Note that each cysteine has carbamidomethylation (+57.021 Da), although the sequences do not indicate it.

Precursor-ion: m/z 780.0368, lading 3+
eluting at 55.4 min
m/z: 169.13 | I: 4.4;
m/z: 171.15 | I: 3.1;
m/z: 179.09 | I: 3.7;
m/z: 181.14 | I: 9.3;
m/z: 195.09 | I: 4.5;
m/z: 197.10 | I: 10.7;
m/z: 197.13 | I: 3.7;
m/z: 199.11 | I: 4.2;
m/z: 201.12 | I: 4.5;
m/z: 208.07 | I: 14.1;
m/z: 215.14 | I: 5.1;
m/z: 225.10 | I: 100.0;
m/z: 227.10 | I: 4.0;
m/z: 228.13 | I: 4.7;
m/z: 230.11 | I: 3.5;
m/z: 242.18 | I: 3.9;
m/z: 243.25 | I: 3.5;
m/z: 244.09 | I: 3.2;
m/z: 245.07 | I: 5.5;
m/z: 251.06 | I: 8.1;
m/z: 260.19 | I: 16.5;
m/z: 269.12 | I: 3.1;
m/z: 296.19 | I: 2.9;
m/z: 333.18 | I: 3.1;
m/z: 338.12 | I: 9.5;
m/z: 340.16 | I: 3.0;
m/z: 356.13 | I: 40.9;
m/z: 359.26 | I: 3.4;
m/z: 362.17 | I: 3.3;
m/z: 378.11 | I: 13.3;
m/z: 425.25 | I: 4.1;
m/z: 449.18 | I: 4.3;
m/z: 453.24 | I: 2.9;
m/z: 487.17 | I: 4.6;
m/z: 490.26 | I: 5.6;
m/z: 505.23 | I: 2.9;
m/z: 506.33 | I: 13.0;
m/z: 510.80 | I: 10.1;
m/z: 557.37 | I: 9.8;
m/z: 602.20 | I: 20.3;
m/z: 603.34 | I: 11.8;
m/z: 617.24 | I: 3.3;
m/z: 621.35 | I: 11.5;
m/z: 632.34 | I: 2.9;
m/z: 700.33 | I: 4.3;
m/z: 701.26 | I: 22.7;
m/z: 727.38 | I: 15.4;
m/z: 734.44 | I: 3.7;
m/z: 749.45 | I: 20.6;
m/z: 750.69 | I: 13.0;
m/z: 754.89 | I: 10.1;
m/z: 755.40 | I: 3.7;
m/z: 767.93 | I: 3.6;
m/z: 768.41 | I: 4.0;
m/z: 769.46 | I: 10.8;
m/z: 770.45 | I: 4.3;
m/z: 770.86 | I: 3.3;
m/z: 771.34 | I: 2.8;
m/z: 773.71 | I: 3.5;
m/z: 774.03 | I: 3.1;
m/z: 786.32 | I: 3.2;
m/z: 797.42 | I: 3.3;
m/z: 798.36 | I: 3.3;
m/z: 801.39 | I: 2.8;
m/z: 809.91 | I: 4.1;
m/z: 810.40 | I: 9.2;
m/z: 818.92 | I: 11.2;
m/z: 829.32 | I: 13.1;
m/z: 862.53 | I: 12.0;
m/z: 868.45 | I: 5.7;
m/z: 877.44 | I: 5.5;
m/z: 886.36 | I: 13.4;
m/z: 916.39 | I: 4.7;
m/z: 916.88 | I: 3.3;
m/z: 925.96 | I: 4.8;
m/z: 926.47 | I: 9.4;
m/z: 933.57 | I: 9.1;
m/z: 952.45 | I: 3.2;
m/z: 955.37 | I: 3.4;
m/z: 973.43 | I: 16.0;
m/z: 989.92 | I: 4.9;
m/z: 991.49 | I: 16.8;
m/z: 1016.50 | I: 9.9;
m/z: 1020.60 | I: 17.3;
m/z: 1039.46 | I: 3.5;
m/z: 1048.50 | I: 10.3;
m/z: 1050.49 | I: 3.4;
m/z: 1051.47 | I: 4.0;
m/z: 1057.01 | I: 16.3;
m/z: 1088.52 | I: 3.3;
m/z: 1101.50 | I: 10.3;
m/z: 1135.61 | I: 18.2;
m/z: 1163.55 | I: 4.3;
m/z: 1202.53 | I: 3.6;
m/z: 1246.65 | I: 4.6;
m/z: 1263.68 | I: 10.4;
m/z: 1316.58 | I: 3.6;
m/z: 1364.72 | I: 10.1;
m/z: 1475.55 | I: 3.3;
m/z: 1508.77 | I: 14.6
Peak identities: 260.19 is y2 | 359.26 is y3 | 506.33 is y4 | 621.35 is y5 | 749.45 is y6 | 862.53 is y7 | 933.57 is y8 | 1020.60 is y9 | 510.80 is y9²⁺ | 1135.61 is y10 | 1263.68 is y11 | 632.34 is y11²⁺ | 1364.72 is y12 | 1508.77 is y14 | 754.89 is y14²⁺ | 818.92 is y15²⁺ | 868.45 is y16²⁺ | 925.96 is y17²⁺ | 991.49 is y18²⁺ | 1057.01 is y19²⁺ | 750.69 is y20³⁺ | 225.10 is b2 | 356.13 is b3 | 487.17 is b4 | 244.09 is b4²⁺ | 602.20 is b5 | 701.26 is b6 | 829.32 is b7 | 1475.55 is b14 | 916.39 is b17²⁺ | 989.92 is b18²⁺ | 1039.46 is b19²⁺ | 242.18 is y2-H2O | 603.34 is y5-H2O | 1246.65 is y11-NH3 | 809.91 is y15-H2O²⁺ | 810.40 is y15-NH3²⁺ | 1048.50 is y19-NH3²⁺ | 338.12 is b3-H2O | 955.37 is b9-H2O | 786.32 is b15-NH3²⁺ | 197.10 is a2 | 774.03 is prec-NH3³⁺ | 228.13 is internal-VQ | 230.11 is internal-TQ | 362.17 is internal-DFV | 378.11 is internal-MMD | 490.26 is internal-KDFV | 926.47 is y17²⁺ iso1
Assignment: SHMMDVQGSTQDSAIKDFVLK picked at isotope +1 (confidence 0.90)
Molecular formula: C99H161N27O34S2
Theoretical neutral mass: 2336.1141 Da
Share of listed intensity explained: 68%
Source protein: Protein disulfide-isomerase A4 (PDIA4, P13667)
Species: Homo sapiens
Neutral mass: 2337.089 Da (M+1 peak)
Order not shown by the fragments: G8-S9, L20-K21

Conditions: The sample under study is from Homo sapiens. Sample details: strain: HCA2-hTert; material: primary fibroblasts; genotype: wild type; treatment: heavy SILAC labeling (13C6 Arg, 13C6 Lys); time: 4 days of labeling; medium: SILAC MEM with 15% dialyzed FBS; setting: confluent quiescent culture; fraction: 5. The protease used was trypsin. Peptide fragmentation: HCD.